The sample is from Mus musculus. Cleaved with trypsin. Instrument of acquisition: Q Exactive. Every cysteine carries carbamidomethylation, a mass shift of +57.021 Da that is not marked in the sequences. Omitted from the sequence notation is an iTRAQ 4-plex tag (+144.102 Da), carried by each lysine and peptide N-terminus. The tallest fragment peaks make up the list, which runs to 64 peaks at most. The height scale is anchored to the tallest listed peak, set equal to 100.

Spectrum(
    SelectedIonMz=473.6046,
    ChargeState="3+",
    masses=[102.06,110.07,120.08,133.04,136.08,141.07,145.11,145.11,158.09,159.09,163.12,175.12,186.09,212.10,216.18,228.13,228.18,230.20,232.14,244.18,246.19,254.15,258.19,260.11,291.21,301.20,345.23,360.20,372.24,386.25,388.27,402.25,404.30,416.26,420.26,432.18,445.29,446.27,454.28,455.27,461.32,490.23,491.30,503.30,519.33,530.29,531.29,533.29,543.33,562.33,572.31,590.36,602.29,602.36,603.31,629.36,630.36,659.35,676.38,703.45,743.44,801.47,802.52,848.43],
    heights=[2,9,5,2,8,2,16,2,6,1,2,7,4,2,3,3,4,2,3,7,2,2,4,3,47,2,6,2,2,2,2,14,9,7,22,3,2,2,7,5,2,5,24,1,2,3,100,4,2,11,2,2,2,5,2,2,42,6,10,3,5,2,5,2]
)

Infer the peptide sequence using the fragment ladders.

At charge 3+, a precursor m/z of 473.6046 gives a neutral mass of 1417.792 Da.

Stepping through the y ions from the C-terminus, beginning from water plus a proton (19.018):
y1 291.21: +272.19 = K(+144.10)
y2 420.26: +129.05 = E
y3 491.30: +71.04 = A
y4 562.33: +71.03 = A
y5 676.38: +114.05 = N
From the end of the y ladder to the whole peptide (MH+): 742.42 = unidentified residues

Start at 1.007 (a proton) and follow the b series from the N-terminus:
b1 244.18: +243.17 = V with the terminal +144.10
b2 345.23: +101.05 = T
b3 416.26: +71.03 = A
b4 531.29: +115.03 = D
b5 630.36: +99.07 = V
b6 743.44: +113.08 = L/I

The matching sequence is VTADVINAAEK, which has a calculated mass of 1417.802 Da. The ladders do not distinguish L from I.

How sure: high
Peaks accounted for:
- E immonium, 102.06
- cleaved tag, 145.11
- internal NA-CO, 158.09
- internal NA, 186.09
- a_1+, 216.18
- internal IN, 228.13
- b_1+, 244.18
- y_1+, 291.21
- b_2+, 345.23
- a_3+, 388.27
- y_2-H2O+, 402.25
- b_3+, 416.26
- y_2+, 420.26
- y_3+, 491.30
- a_4+, 503.30
- b_4+, 531.29
- y_4+, 562.33
- a_5+, 602.36
- b_5+, 630.36
- y_5-NH3+, 659.35
- y_5+, 676.38
- b_6+, 743.44